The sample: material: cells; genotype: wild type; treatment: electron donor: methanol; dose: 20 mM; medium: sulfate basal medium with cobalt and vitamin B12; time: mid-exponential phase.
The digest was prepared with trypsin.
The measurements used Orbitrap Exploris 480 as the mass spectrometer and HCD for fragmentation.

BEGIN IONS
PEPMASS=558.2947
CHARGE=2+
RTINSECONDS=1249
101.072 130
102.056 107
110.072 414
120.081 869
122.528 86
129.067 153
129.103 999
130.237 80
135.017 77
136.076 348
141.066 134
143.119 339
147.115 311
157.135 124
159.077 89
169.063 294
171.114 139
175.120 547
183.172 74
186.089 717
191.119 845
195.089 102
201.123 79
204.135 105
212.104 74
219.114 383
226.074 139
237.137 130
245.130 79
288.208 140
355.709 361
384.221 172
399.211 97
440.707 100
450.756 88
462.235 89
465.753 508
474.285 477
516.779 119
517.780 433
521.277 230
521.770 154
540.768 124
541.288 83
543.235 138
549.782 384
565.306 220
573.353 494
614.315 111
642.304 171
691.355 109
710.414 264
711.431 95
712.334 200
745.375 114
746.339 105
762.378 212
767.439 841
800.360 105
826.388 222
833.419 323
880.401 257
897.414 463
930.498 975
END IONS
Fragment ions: y7 at 930.50 | y6 at 767.44 | b2 at 186.09 | y1 at 175.12 | y7^2 at 465.75 | y4 at 573.35 | y3 at 474.29 | imm(H) at 110.07 | prec-17^2 at 549.78 | y5^2 at 355.71 | imm(Y) at 136.08 | b2-17 at 169.06 | y5 at 710.41 | y6^2 at 384.22 | b6 at 642.30 | y2 at 288.21 | b5 at 543.24 | internal HV at 237.14 | imm(Q) at 101.07 | internal GH at 195.09 | b8-18^2 at 462.24
Candidate: GQYGHVWLR 99%
Modified residues: none
Precursor error: +6.8 ppm
Explained intensity: 45%
Bond coverage: 7 of 8
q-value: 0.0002
Neutral mass: 1114.575 Da
Order not shown by the fragments: G1-Q2